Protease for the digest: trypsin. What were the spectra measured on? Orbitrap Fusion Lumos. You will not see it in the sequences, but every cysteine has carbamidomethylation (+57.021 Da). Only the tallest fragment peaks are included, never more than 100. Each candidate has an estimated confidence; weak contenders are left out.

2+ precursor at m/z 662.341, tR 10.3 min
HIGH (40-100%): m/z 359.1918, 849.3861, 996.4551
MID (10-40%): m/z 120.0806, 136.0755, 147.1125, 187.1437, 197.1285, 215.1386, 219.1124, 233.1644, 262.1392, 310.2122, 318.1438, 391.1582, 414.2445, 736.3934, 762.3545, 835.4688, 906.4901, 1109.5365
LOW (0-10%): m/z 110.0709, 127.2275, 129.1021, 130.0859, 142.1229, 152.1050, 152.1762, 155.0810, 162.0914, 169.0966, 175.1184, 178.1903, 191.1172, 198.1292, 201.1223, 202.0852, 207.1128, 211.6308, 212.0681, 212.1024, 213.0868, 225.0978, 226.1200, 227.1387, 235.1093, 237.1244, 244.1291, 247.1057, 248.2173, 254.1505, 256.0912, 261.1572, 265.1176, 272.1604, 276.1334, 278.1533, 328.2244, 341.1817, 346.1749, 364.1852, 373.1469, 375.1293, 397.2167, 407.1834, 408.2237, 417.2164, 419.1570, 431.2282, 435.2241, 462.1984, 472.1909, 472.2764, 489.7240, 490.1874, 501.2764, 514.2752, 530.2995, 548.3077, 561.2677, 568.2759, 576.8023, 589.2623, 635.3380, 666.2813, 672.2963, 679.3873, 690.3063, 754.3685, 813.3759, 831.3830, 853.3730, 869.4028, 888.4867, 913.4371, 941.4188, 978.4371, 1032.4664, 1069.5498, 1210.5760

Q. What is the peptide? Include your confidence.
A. LTLFSTCSPAAR (99%)

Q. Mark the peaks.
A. 175.1184 = y1; 414.2445 = y4; 501.2764 = y5; 762.3545 = y7; 849.3861 = y8; 996.4551 = y9; 1109.5365 = y10; 1210.5760 = y11; 215.1386 = b2; 328.2244 = b3; 397.2167 = y4-NH3; 831.3830 = y8-H2O; 978.4371 = y9-H2O; 489.7240 = y9-H2O 2+; 197.1285 = b2-H2O; 310.2122 = b3-H2O; 187.1437 = a2; 169.0966 = PA internal; 207.1128 = FS-CO internal; 233.1644 = LF-CO internal; 235.1093 = FS internal; 261.1572 = LF internal; 120.0806 = Imm-F